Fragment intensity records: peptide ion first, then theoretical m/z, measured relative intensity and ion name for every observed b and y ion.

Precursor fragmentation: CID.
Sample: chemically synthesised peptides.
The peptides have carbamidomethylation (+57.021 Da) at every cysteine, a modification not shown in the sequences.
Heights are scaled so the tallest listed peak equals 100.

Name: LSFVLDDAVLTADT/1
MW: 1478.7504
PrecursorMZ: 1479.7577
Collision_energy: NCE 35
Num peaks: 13
619.330 2 y6
675.371 7 b6
790.398 4 b7
861.435 38 b8
920.421 2 y9
960.504 100 b9
1033.505 7 y10
1073.588 96 b10
1132.573 9 y11
1174.635 89 b11
1245.672 42 b12
1279.642 4 y12
1360.699 76 b13

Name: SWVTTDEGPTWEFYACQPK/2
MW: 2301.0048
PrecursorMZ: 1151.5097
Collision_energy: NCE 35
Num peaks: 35
372.224 2 y3
373.187 2 b3
474.235 5 b4
532.255 12 y4
575.282 2 b5
603.292 30 y5
690.309 7 b6
713.827 1 y11++
742.337 2 y12++
766.355 34 y6
806.859 2 y13++
819.352 13 b7
864.372 2 y14++
876.373 15 b8
913.424 39 y7
914.896 18 y15++
965.420 40 y16++
973.426 1 b9
1014.954 27 y17++
1042.466 58 y8
1074.474 6 b10
1228.546 23 y9
1260.553 14 b11
1329.593 3 y10
1389.596 13 b12
1426.646 84 y11
1483.667 100 y12
1536.664 10 b13
1612.710 37 y13
1699.728 14 b14
1727.737 27 y14
1770.765 8 b15
1828.785 17 y15
1929.832 9 y16
1930.795 17 b16

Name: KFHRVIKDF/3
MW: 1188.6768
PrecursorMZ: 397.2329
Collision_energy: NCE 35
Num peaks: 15
166.086 19 y1
276.171 3 b2
281.113 3 y2
285.169 2 b4++
334.703 2 b5++
389.235 11 y6++
391.245 100 b6++
409.208 2 y3
455.293 20 b7++
457.764 45 y7++
512.806 34 b8++
522.292 26 y4
531.298 69 y8++
621.361 2 y5
781.483 2 b6

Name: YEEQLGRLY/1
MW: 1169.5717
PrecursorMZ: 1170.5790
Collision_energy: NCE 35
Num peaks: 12
422.156 4 b3
451.266 2 y3
508.288 3 y4
550.214 7 b4
621.372 5 y5
663.298 8 b5
720.320 2 b6
749.430 42 y6
876.421 67 b7
878.473 100 y7
989.505 26 b8
1007.516 67 y8

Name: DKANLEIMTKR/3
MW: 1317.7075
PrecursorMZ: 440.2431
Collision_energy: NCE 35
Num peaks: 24
175.119 3 y1
202.634 2 y3++
244.129 4 b2
268.155 10 y4++
303.214 4 y2
315.166 5 b3
324.697 53 y5++
336.172 2 b6++
389.218 6 y6++
392.714 2 b7++
404.262 26 y3
429.209 30 b4
445.760 2 y7++
502.781 14 y8++
508.758 4 b9++
535.302 28 y4
538.300 100 y9++
542.293 10 b5
572.805 2 b10++
602.348 3 y10++
648.386 17 y5
671.336 19 b6
777.429 3 y6
784.420 6 b7

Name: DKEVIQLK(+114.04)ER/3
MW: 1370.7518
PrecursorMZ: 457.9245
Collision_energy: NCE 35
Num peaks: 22
175.119 9 y1
244.129 6 b2
273.653 16 y3++
293.166 8 b5++
304.162 70 y2
330.195 42 y4++
357.195 58 b6++
373.172 6 b3
394.225 35 y5++
413.737 37 b7++
450.767 20 y6++
472.240 51 b4
500.301 4 y7++
534.806 23 b8++
546.299 98 y3
564.822 20 y8++
585.324 68 b5
599.327 9 b9++
659.383 100 y4
713.383 42 b6
787.442 20 y5
826.467 11 b7

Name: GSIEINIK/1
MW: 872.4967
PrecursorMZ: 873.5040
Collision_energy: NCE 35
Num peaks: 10
260.197 5 y2
374.240 47 y3
387.187 16 b4
487.324 62 y4
500.271 15 b5
614.314 51 b6
616.366 25 y5
727.398 100 b7
729.451 12 y6
816.483 4 y7

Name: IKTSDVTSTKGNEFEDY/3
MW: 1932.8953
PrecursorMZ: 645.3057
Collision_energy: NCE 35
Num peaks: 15
297.108 10 y2
426.151 2 y3
531.295 5 b10++
545.293 1 b5
551.738 1 y9++
559.806 1 b11++
573.219 11 y4
616.828 5 b12++
681.349 26 b13++
745.409 2 b7
754.883 21 b14++
819.404 72 b15++
873.326 3 y7
876.918 100 b16++
933.489 1 b9

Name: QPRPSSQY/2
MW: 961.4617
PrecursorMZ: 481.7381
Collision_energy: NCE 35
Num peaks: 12
182.081 100 y1
240.140 2 b4++
283.656 3 b5++
310.140 19 y2
327.172 9 b6++
382.220 66 b3
391.201 53 b7++
397.172 9 y3
566.305 23 b5
581.257 12 y5
653.337 23 b6
781.395 69 b7

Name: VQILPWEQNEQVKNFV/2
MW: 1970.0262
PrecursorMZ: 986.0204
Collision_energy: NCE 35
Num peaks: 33
341.218 20 b3
379.198 3 y3
454.302 14 b4
489.256 5 y8++
507.293 25 y4
551.355 3 b5
606.361 10 y5
617.807 2 y10++
710.846 4 y11++
734.420 8 y6
737.434 10 b6
759.373 36 y12++
796.925 5 b13++
815.915 30 y13++
853.947 14 b14++
863.462 14 y7
866.477 14 b7
872.457 12 y14++
927.481 100 b15++
936.486 10 y15++
977.505 22 y8
994.536 3 b8
1105.564 10 y9
1108.579 9 b9
1234.606 10 y10
1237.621 12 b10
1365.680 13 b11
1420.686 3 y11
1464.748 26 b12
1517.738 84 y12
1592.843 4 b13
1630.822 11 y13
1743.906 4 y14

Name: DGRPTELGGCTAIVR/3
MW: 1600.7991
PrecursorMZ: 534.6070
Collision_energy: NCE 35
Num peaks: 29
175.119 14 y1
274.187 43 y2
280.182 7 y5++
329.157 14 b3
360.197 36 y6++
385.196 57 b7++
387.271 79 y3
388.708 43 y7++
413.706 79 b8++
417.219 36 y8++
442.217 100 b9++
458.309 79 y4
473.761 43 y9++
522.232 64 b10++
527.257 7 b5
559.356 100 y5
572.756 57 b11++
608.275 64 b12++
637.332 21 y12++
656.300 57 b6
664.817 50 b13++
714.351 43 b14++
715.383 50 y13++
719.387 57 y6
769.384 57 b7
776.408 36 y7
826.405 43 b8
833.430 43 y8
883.427 21 b9

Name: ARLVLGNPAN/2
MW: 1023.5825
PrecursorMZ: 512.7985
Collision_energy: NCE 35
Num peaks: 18
204.098 1 y2
228.146 4 b2
301.151 45 y3
341.230 3 b3
362.727 2 b7++
411.253 26 b8++
415.194 6 y4
440.298 21 b4
446.772 100 b9++
472.215 19 y5
477.280 5 y9++
553.382 28 b5
585.299 17 y6
610.404 6 b6
684.367 2 y7
724.446 71 b7
797.452 5 y8
892.536 55 b9

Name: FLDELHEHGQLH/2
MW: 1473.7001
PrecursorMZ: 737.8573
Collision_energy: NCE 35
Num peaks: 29
261.160 5 b2
269.161 15 y2
376.187 10 b3
397.219 3 y3
429.204 6 y7++
442.711 4 b7++
454.241 37 y4
485.746 5 y8++
505.229 15 b4
511.241 1 b8++
539.751 3 b9++
550.268 37 y9++
591.300 55 y5
603.781 39 b10++
607.781 30 y10++
618.313 10 b5
660.323 33 b11++
664.323 24 y11++
720.342 87 y6
755.372 24 b6
857.401 80 y7
884.415 44 b7
970.485 29 y8
1021.474 36 b8
1078.495 10 b9
1099.528 6 y9
1206.554 34 b10
1214.555 13 y10
1319.638 100 b11

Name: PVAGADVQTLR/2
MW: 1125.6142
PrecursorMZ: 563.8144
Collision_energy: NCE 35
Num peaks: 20
175.119 1 y1
197.128 12 b2
268.166 8 b3
288.203 2 y2
325.187 3 b4
389.251 5 y3
396.224 6 b5
465.754 5 y9++
511.251 8 b6
515.288 2 y10++
517.309 10 y4
610.320 3 b7
616.378 14 y5
731.405 19 y6
738.378 3 b8
802.442 9 y7
859.463 29 y8
930.500 100 y9
952.510 2 b10
1029.569 6 y10